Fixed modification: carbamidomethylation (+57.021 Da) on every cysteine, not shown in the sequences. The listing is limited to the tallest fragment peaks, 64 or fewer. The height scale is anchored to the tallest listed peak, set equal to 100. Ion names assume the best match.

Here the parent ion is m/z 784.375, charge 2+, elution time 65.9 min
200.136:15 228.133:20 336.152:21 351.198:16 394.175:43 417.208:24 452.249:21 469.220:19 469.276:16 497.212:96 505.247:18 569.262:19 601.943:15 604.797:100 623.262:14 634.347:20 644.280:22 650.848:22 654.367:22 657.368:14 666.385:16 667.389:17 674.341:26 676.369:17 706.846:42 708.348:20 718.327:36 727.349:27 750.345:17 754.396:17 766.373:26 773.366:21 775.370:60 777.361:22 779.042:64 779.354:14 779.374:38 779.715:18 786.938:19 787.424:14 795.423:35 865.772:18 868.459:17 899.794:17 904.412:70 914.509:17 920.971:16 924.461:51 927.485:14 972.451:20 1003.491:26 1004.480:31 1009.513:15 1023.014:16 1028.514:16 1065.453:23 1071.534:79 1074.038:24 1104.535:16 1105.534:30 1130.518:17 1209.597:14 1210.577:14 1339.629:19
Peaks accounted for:
ion	m/z
y3	351.198
y4	452.249
y6	666.385
y7	795.423
y8	924.461
y9	1071.534
y10 2+	604.797
y12 2+	706.846
b4	497.212
b5	644.280
a4	469.220
parent-H2O 2+	775.370
Leading candidate: (+26.02)-EGFHFEETLTGFK, good
Modified residues: an acetaldehyde adduct on the N-terminus; Monoisotopic mass: 1566.7355 Da; Explained intensity: 33%; Bond coverage: 8 of 12; Protein's organism: Homo sapiens; Neutral mass: 1566.735 Da; Residues the ladder does not order: G2-F3, T8-L9, G11-K13

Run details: Biological source: Homo sapiens. Enzyme: trypsin. Note that the instrument was autoflex.